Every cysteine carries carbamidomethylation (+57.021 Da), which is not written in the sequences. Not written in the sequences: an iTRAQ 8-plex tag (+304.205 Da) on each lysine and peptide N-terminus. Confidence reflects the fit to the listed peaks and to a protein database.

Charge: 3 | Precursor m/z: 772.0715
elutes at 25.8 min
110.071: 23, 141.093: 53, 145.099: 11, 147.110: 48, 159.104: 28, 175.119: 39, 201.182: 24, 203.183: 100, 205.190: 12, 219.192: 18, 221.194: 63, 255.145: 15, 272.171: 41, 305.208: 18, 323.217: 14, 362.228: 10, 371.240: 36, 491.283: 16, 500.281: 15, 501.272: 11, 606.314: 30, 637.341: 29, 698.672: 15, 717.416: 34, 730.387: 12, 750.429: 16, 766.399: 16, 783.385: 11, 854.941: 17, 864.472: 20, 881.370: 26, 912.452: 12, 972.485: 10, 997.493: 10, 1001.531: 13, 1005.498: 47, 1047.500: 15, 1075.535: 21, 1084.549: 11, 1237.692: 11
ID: WDCDKHNLHEVPR, 99%
Mods: only the fixed ones | Monoisotopic mass: 2313.1898 Da | Precursor error: +1.2 ppm | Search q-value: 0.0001 | From protein: C-type lectin 1 (C7M84_021034, A0A3R7PW24) | Position in protein: 48-60 | Species: Penaeus vannamei
Peak labels:
| m/z | ion |
|---|---|
| 175.119 | y1 |
| 272.171 | y2 |
| 371.240 | y3 |
| 500.281 | y4 |
| 637.341 | y5 |
| 750.429 | y6 |
| 864.472 | y7 |
| 1001.531 | y8 |
| 501.272 | y8^2 |
| 717.416 | y9^2 |
| 854.941 | y11^2 |
| 912.452 | y12^2 |
| 491.283 | b1 |
| 606.314 | b2 |
| 881.370 | b4 |
| 972.485 | b10^2 |
| 255.145 | y2-17 |
| 766.399 | p-17^3 |
| 110.071 | imm. H |

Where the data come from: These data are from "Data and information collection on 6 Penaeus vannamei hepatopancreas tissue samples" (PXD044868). Organism of origin: Penaeus vannamei. Recorded for this sample: material: hepatopancreas; treatment: white spot syndrome virus infection; time: 12 h post infection. The protein sample was treated with trypsin for digestion. Acquired on Q Exactive HF.